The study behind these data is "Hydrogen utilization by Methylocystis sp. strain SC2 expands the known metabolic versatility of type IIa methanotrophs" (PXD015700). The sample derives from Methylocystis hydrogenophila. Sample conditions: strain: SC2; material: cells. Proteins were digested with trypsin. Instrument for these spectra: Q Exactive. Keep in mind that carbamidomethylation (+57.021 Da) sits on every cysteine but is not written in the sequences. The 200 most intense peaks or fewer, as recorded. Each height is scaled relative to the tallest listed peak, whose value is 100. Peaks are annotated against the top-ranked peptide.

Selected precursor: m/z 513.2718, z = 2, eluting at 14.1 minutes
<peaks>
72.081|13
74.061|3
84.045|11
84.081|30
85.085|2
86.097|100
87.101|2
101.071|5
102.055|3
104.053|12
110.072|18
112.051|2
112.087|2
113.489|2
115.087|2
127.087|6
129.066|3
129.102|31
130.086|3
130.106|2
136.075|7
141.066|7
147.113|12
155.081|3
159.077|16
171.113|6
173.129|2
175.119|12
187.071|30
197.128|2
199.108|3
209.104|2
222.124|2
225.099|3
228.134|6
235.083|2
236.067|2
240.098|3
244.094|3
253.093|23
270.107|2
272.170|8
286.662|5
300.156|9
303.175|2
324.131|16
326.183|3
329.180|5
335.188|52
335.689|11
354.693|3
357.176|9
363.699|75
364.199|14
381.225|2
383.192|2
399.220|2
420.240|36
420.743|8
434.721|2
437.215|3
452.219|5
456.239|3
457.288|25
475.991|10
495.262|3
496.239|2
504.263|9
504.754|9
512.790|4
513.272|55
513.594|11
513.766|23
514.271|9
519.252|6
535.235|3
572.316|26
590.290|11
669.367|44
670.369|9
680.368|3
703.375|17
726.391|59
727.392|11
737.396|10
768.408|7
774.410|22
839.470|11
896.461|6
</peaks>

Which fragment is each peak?
175.119 = y1 +R; 272.170 = y2 +P; 457.288 = y4 +GK; 572.316 = y5 +D; 286.662 = y5++; 669.367 = y6 +P; 335.188 = y6++; 726.391 = y7 +G; 363.699 = y7++; 839.470 = y8 +I; 420.240 = y8++; 187.071 = b2 +GE; 300.156 = b3 +I; 357.176 = b4 +G; 326.183 = y6-H2O++; 354.693 = y7-H2O++; 159.077 = a2; 329.180 = a4; 504.263 = prec-H2O++; 504.754 = prec-NH3++; 513.272 = prec++; 127.087 = internal GP-CO; 155.081 = internal GP; 171.113 = internal IG; 270.107 = internal GPD; 383.192 = internal IGPD; 84.045 = imm(E-H2O); 84.081 = imm(K-NH3); 86.097 = imm(L/I); 102.055 = imm(E); 112.087 = imm(R-NH3); 85.085 = imm(K-NH3) M+1; 87.101 = imm(L/I) M+1; 335.689 = y6++ M+1; 364.199 = y7++ M+1; 420.743 = y8++ M+1; 670.369 = y6 M+1; 727.392 = y7 M+1

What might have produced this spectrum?
GEIGPDGKPR (prob. 99%)
Probable co-eluting peptide: DHALASEAGR, charge 2, m/z 513.75; its peaks: 253.093 = b2; 303.175 = y3; 324.131 = b3; 437.215 = b4; 519.252 = y5; 590.290 = y6; 703.375 = y7; 774.410 = y8